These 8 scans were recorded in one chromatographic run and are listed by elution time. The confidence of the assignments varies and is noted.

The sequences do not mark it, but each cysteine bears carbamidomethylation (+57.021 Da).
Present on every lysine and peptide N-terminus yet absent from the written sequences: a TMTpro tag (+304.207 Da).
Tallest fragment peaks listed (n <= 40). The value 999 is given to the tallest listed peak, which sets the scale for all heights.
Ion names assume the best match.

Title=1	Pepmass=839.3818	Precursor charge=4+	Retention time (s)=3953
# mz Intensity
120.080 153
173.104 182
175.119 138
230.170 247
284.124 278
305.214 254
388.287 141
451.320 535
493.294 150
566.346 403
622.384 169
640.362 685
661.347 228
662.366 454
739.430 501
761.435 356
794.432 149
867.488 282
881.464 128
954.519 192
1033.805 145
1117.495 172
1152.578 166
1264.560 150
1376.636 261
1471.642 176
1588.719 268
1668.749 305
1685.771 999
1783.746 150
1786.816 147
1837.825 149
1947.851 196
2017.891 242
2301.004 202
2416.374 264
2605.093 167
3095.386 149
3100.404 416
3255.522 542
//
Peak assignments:
ion	m/z
imm(F)	120.080
y1	175.119
int. PAD	284.124
intact tag	305.214
b2	493.294
b3	640.362
b4	739.430
b5	867.488
b6	954.519
y13-H3PO4	1376.636
y15-H3PO4	1588.719
y16-H3PO4	1685.771
y16	1783.746
y17-H3PO4	1786.816
y19-H3PO4	2017.891
y22-H3PO4	2301.004
Peptide matches:
#1 STFVQSPADACTPPDTS(+79.97)SASEDEGSLRR via the M+2 peak: 25%
#2 STFVQSPADACTPPDTSS(+79.97)ASEDEGSLRR via the M+2 peak: 20%
#3 STFVQSPADACTPPDT(+79.97)SSASEDEGSLRR via the M+2 peak: 15%
#4 STFVQSPADACTPPDTSSAS(+79.97)EDEGSLRR via the M+2 peak: 15%

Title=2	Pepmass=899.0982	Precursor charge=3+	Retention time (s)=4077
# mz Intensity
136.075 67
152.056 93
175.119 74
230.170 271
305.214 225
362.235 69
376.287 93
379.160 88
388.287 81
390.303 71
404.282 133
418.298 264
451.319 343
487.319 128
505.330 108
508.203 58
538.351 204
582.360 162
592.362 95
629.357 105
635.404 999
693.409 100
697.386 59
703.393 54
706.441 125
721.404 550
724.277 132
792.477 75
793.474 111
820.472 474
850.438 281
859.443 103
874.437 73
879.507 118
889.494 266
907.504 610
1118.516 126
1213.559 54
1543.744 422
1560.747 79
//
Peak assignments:
ion	m/z
intact tag	305.214
a1	390.303
b1	418.298
y1	451.319
b2-H2O	487.319
b2	505.330
y2	538.351
b3	592.362
y3	635.404
a4	693.409
b4-H2O	703.393
y4	706.441
b4	721.404
a5	792.477
y5	793.474
b5	820.472
a6	879.507
b6-H2O	889.494
b6	907.504
Peptide matches:
#1 ISSEVSPPS(+79.97)DETDSSSAPSK: 25%
#2 ISSEVSPPSDETDS(+79.97)SSAPSK: 25%
#3 ISSEVSPPSDETDSS(+79.97)SAPSK: 20%
#4 ISSEVSPPSDET(+79.97)DSSSAPSK: 20%
Protein: Eukaryotic translation initiation factor 4 gamma 2 (Eif4g2, Q62448)
Location: 779-798

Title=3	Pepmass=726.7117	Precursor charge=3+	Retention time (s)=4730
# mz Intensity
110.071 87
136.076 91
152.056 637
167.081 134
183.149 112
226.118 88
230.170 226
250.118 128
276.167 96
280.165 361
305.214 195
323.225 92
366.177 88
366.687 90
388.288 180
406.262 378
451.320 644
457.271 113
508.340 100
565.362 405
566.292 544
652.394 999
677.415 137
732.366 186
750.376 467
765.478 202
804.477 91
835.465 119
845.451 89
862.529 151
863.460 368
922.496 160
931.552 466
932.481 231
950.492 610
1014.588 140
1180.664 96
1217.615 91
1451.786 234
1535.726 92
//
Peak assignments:
ion	m/z
intact tag	305.214
b1	406.262
y1	451.320
y2	565.362
b2	566.292
y3	652.394
b4-H2O	732.366
b4	750.376
y4	765.478
a5	835.465
b5-H2O	845.451
y5	862.529
b5	863.460
a6	922.496
y6-H3PO4	931.552
b6-H2O	932.481
b6	950.492
b9-H3PO4	1217.615
Peptide matches:
#1 TCPSLSPTS(+79.97)PLSNK via the M+1 peak: 95%
Chemical formula: C78[13C]14H156N19[15N]4O32PS
Calculated monoisotopic mass: 2176.1096 Da
Cleavages seen: 10 of 13
Protein: E3 SUMO-protein ligase PIAS1 (Pias1, O88907)
Location: 480-493

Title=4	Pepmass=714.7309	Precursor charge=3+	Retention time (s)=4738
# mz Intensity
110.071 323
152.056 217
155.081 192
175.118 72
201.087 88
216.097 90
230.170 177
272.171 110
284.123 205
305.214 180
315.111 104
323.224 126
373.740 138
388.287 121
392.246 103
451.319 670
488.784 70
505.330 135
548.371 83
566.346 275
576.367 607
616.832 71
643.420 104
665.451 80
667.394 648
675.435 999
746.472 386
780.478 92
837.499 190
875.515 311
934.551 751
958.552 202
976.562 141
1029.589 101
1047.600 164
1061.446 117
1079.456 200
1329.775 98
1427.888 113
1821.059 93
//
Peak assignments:
ion	m/z
int. PG	155.081
int. AE	201.087
intact tag	305.214
int. CPG	315.111
b1	392.246
y1	451.319
b2	505.330
a3	548.371
y2	566.346
b3	576.367
y3	667.394
b4	675.435
b5	746.472
y4	780.478
y5	837.499
b6	875.515
y6	934.551
b7-H2O	958.552
b7	976.562
b8-H2O	1029.589
b8	1047.600
Peptide matches:
#1 SIAVAETACPGITDK via the M+1 peak: 99%
Chemical formula: C80[13C]14H159N19[15N]4O30S
Calculated monoisotopic mass: 2140.1695 Da
Cleavages seen: 14 of 14
Protein: Serine/threonine-protein kinase 26 (Stk26, Q99JT2)
Location: 384-398

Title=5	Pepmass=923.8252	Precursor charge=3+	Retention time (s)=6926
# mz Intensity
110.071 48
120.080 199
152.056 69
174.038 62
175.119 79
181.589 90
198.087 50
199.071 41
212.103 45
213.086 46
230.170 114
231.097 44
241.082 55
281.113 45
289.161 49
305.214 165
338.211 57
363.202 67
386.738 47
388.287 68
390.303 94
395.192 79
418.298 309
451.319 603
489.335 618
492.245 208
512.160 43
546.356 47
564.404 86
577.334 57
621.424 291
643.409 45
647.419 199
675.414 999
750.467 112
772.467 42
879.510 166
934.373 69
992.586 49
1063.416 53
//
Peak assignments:
ion	m/z
intact tag	305.214
int. PPPA	363.202
a1	390.303
int. PPAE	395.192
b1	418.298
y1	451.319
b2	489.335
int. PPPAE	492.245
y2	564.404
y3	621.424
a3	647.419
b3	675.414
y4	750.467
b4	772.467
y5	879.510
y6	992.586
Peptide matches:
#1 IAWPPPAELGGS(+79.97)GSALEEGIK via the M+2 peak: 50%
#2 IAWPPPAELGGSGS(+79.97)ALEEGIK via the M+2 peak: 45%
Protein: LIM domain and actin-binding protein 1 (Lima1, Q9ERG0)
Location: 528-548

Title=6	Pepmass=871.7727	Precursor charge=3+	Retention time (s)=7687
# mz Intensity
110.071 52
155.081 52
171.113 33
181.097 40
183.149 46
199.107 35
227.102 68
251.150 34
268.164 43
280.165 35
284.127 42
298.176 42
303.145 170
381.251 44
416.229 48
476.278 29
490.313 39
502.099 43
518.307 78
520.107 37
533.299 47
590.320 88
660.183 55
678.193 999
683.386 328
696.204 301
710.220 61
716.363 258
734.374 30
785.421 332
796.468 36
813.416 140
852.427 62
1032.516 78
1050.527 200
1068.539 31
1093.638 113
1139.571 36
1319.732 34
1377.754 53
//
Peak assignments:
ion	m/z
imm(H)	110.071
int. LPG	268.164
int. PLS-H2O	280.165
int. PLS	298.176
y2	303.145
int. LPGI	381.251
y3	416.229
b3	476.278
int. PGILH	518.307
b4	533.299
b5	590.320
y6	683.386
b7-H2O	716.363
b7	734.374
y7	796.468
b8-H2O	813.416
b11-H3PO4	1068.539
y10	1093.638
b12-H3PO4	1139.571
y12	1319.732
Peptide matches:
#1 GGGGGGSPGPT(+79.97)AGPEPLSLPGILHF: 55%
#2 GGGGGGS(+79.97)PGPTAGPEPLSLPGILHF: 45%
Protein: Striatin-4 (Strn4, P58404)
Location: 47-71

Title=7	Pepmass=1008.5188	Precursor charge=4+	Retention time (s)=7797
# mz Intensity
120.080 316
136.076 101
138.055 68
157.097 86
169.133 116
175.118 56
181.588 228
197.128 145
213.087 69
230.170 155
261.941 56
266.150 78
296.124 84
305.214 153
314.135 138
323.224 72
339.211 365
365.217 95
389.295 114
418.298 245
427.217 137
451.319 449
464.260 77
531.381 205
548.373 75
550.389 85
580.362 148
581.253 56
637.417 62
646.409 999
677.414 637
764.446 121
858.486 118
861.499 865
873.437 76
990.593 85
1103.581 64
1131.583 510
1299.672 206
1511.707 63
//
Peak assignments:
ion	m/z
imm(F)	120.080
int. PV-CO	169.133
int. PV	197.128
int. DP	213.087
int. PAP	266.150
int. PTD-H2O	296.124
intact tag	305.214
int. PTD	314.135
y3^2	339.211
int. PAPV	365.217
b1	418.298
int. PTDL	427.217
y1	451.319
b2	531.381
y2	580.362
b3	646.409
y3	677.414
y4	764.446
b5	858.486
y5	861.499
Peptide matches:
#1 ILDPN(+0.98)S(+79.97)GEPAPVLSSPTPTDLSTFLSFPSPEK via the M+1 peak: 90%
Chemical formula: C167[13C]14H284N35[15N]4O61P
Calculated monoisotopic mass: 4029.0409 Da
Cleavages seen: 9 of 31
Protein: Ran GTPase-activating protein 1 (Rangap1, P46061)
Location: 416-447

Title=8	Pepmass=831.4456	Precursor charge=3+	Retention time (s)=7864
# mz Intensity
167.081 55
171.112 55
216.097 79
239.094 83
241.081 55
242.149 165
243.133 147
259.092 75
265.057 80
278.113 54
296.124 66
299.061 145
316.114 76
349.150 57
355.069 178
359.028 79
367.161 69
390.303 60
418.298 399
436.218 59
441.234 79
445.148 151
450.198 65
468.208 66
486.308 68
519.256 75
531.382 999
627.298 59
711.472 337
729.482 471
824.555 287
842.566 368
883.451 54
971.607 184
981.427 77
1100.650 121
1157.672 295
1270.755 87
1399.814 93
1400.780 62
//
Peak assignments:
ion	m/z
int. GL	171.112
int. SQ	216.097
int. EE-H2O	241.081
y2-H2O	242.149
y2-NH3	243.133
int. EE	259.092
int. PS(+79.97)	265.057
int. EEG	316.114
a1	390.303
b1	418.298
int. PTLE	441.234
b2	531.382
int. PTLEEG	627.298
b4-H2O	711.472
b4	729.482
b5-H2O	824.555
b5	842.566
y9-H3PO4	883.451
b6	971.607
y9	981.427
b7	1100.650
b8	1157.672
b9	1270.755
Peptide matches:
#1 IIPTLEEGLQLPS(+79.97)PTATSQL: 65%
#2 IIPTLEEGLQLPSPTATS(+79.97)QL: 10%
#3 IIPTLEEGLQLPSPT(+79.97)ATSQL: 10%
#4 IIPTLEEGLQLPSPTAT(+79.97)SQL: 5%
Protein: Heterogeneous nuclear ribonucleoprotein K (Hnrnpk, P61979)
Location: 104-123

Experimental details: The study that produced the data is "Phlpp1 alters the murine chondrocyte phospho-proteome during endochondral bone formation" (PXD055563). Sample origin: Mus musculus. Sample details: material: chondrocytes; extract: phosphopeptide enriched (Fe-NTA); fraction: 03. Cleavage enzyme: trypsin. Spectrometer: Orbitrap Fusion Lumos.